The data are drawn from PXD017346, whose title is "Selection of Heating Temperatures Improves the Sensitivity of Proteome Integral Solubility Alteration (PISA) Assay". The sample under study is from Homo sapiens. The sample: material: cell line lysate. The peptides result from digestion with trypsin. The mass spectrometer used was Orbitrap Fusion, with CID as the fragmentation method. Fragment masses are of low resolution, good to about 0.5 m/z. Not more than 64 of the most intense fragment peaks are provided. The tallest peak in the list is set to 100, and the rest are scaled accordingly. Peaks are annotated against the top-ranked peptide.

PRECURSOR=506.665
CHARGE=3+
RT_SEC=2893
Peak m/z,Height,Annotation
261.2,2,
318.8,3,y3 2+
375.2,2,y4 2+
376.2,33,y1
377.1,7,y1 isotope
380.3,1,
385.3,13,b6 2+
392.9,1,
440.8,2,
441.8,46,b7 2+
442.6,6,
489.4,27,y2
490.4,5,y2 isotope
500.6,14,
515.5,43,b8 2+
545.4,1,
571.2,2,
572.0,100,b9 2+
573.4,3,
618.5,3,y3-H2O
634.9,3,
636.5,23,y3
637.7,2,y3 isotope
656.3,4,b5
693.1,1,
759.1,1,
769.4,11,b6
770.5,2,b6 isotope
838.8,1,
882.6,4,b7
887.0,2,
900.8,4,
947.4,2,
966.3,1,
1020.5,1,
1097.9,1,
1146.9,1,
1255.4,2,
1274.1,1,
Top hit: [TMT6plex]-AAQVGLLFLK[TMT6plex]
Estimated confidence: 0.99
Cleavages seen: 5 of 9
Protein's organism: Homo sapiens
Neutral mass: 1516.973 Da